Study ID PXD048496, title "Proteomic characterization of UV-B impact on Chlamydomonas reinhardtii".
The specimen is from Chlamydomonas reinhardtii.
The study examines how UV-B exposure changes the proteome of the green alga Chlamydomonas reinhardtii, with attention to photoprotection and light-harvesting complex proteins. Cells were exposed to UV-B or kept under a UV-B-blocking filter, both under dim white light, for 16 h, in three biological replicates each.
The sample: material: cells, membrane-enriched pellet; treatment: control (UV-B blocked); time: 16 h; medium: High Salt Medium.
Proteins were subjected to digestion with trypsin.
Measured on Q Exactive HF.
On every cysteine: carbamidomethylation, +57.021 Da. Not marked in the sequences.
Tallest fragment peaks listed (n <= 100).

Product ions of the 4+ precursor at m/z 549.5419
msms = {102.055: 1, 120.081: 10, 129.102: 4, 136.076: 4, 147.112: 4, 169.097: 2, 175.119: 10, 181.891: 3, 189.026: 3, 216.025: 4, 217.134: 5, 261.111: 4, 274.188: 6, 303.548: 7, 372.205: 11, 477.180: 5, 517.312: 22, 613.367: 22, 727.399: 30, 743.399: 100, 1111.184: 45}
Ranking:
#1 (-17.03)-QKDLDAGRLPDFLPETAAVR, probability 60%
Assigned peaks: 743.399 (y7), 517.312 (y5), 372.205 (y7(2+)), 120.081 (imm F), 175.119 (y1), 274.188 (y2), 102.055 (imm E)